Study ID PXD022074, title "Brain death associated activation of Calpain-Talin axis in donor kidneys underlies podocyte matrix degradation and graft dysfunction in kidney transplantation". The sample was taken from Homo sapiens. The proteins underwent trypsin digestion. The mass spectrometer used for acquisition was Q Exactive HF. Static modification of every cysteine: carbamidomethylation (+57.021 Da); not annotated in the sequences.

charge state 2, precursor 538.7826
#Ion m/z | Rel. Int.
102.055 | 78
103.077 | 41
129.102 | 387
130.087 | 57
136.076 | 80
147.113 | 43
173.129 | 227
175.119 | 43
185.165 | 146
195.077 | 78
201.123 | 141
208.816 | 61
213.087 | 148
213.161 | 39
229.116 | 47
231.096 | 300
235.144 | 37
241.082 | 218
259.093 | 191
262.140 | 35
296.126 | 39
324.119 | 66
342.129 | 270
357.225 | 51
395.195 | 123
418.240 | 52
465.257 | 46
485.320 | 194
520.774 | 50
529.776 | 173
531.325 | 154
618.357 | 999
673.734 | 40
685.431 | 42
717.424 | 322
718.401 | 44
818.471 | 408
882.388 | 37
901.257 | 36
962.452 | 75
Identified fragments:
262.14	y2
418.24	y3
531.33	y4
618.36	y5
717.42	y6
818.47	y7
259.09	b2
465.26	y8-18^2+
241.08	b2-18
342.13	b3-18
102.06	a1
231.10	a2
529.78	precursor-18^2+
173.13	internal TV-28
201.12	internal TV
357.23	internal SLR
485.32	internal SLRK
Best hit: EETVSLRKD (99%)
Modifications: none
Calculated mass: 1075.5510 Da
Error: -0.3 ppm
Neutral mass: 1075.551 Da
Order taken from the database: K8-D9